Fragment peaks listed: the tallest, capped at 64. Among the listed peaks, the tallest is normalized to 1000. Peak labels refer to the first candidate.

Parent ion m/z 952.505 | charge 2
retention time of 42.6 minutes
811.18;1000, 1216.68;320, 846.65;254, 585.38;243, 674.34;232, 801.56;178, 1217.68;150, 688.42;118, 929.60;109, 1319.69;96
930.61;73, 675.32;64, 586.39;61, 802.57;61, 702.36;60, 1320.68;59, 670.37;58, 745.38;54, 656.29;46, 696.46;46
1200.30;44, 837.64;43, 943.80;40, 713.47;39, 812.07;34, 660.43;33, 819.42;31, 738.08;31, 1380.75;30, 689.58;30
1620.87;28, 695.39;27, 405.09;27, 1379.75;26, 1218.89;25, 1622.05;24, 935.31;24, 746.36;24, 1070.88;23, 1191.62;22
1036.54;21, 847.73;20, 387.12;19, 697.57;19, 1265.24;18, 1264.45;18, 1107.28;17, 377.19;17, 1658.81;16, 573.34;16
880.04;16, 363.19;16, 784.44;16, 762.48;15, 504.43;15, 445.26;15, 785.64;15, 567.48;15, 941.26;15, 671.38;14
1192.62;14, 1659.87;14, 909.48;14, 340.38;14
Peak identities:
811.18  y15++
1216.68  y11+
846.65  y16++
585.38  y5+
1217.68  y11+ iso1
688.42  b7+
929.60  y8-H2O+
1319.69  b13+
586.39  y5+ iso1
1320.68  b13+ iso1
670.37  b7-H2O+
696.46  y6-NH3+
837.64  y16-H2O++
713.47  y6+
660.43  a7+
689.58  b7+ iso1
1620.87  y15+
695.39  y6-H2O+
1379.75  y12+
1622.05  y15+ iso1
1191.62  b12+
1036.54  b11-H2O+
697.57  y6-NH3+ iso1
671.38  b7-H2O+ iso1
1192.62  b12+ iso1
Best candidate: VLAPGSYPGDPHQPIEVK
Assignment confidence: 0.99
Close rivals: n/a
Elemental formula: C87H134N22O26
Calculated monoisotopic mass: 1902.9840 Da
Share of listed intensity explained: 67%
Backbone bonds with an ion: 6 of 17
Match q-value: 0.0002
Order not shown by the fragments: V1-L2, P4-S6, P8-H12, P14-K18

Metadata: Species: Acidithiobacillus caldus. Experimental condition: strain: DSM 8584; genome: GCF_000175575.2; setting: axenic continuous culture, 38 °C; medium: Mackintosh basal salt medium with 5 mM potassium tetrathionate, pH 2.0. For digestion, trypsin was used. Peptides were fragmented with CID and the spectra were recorded on LTQ Orbitrap Elite. Low-resolution MS/MS; allow 0.5 m/z on fragment masses.